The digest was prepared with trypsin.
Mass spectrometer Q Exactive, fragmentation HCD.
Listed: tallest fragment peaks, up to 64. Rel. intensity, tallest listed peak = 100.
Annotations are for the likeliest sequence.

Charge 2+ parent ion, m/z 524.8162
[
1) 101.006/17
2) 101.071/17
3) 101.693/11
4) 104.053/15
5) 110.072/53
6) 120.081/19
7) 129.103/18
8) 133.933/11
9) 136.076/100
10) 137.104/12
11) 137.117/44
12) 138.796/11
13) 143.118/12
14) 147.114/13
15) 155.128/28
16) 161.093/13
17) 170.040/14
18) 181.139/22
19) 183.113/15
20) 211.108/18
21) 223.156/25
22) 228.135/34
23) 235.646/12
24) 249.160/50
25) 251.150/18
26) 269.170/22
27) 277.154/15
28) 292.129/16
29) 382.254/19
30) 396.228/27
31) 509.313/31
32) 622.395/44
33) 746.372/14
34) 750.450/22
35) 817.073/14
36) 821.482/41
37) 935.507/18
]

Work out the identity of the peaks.
181.139 y1; 396.228 y3; 509.313 y4; 622.395 y5; 750.450 y6; 821.482 y7; 228.135 b2; 211.108 b2-NH3; 101.071 Q immonium

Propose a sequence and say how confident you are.
* LNAQILSQR(+6) (99%)